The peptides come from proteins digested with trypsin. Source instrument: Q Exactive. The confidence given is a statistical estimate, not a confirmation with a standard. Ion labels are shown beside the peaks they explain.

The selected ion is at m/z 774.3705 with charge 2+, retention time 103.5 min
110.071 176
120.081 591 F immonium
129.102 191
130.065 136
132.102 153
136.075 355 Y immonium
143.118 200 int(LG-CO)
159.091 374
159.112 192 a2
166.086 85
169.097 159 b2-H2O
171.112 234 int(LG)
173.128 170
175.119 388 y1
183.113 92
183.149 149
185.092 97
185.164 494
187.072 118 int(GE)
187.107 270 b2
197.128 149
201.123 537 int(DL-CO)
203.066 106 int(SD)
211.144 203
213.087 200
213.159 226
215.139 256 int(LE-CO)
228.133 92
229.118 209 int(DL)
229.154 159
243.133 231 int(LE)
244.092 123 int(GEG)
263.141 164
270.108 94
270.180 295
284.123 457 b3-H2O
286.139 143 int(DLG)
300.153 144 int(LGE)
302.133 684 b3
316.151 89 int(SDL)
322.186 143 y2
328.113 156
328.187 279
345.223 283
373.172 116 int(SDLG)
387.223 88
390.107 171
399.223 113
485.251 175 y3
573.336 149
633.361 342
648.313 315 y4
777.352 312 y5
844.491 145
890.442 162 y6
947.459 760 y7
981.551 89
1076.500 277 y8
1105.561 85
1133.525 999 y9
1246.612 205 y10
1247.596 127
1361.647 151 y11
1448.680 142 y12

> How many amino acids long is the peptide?
Residues: 13.

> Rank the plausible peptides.
VSDLGEGLEYYFR
Confidence in the match: 99%
Next best: none in contention